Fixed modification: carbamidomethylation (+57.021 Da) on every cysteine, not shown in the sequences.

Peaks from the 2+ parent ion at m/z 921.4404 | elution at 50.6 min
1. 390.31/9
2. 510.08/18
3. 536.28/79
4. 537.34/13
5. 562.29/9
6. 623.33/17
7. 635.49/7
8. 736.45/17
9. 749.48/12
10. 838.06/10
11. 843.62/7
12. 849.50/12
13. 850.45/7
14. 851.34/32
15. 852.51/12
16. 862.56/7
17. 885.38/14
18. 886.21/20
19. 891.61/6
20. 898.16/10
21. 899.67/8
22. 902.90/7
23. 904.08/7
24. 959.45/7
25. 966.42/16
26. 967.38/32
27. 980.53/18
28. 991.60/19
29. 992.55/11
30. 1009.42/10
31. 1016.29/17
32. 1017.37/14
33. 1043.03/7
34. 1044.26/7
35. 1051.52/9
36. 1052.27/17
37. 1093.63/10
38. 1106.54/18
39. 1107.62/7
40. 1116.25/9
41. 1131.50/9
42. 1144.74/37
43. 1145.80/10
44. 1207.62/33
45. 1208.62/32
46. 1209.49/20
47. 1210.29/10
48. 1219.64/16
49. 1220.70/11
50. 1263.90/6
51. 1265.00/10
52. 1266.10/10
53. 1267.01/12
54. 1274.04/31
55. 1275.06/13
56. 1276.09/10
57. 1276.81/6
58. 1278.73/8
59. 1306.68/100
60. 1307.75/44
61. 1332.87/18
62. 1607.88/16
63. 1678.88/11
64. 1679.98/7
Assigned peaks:
536.28 y4
635.49 y5 +V
749.48 y6 +N
862.56 y7 +L
991.60 y8 +E
1106.54 y9 +D
1219.64 y10 +L
1332.87 y11 +I
1607.88 y13 +CD
1678.88 y14 +A
510.08 b4
623.33 b5 +I
736.45 b6 +L
851.34 b7 +D
980.53 b8 +E
1093.63 b9 +L
1207.62 b10 +N
1306.68 b11 +V
1278.73 a11
537.34 y4 M+1
852.51 b7 M+1
992.55 y8 M+1
1107.62 y9 M+1
1208.62 b10 M+1
1220.70 y10 M+1
1307.75 b11 M+1
1679.98 y14 M+1
Best match: (+26.02)-HACDILDELNVPYEK, good, 90%
Theoretical neutral mass: 1840.8666 Da; Precursor mass error: -0.2 ppm; Bonds covered: 10 of 14; Stretches of unproven order: C3-D4, P12-K15

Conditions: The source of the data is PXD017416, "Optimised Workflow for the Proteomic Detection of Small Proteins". The biological source of the sample is Bacillus subtilis subsp. subtilis str. 168. Conditions of this sample: strain: 168 trp+; material: cells (intracellular proteins); extract: Lys-C digest; method: LTQ Orbitrap Elite, CID. Fragmentation was carried out by CID. Expect fragment mass errors of up to 0.5 m/z.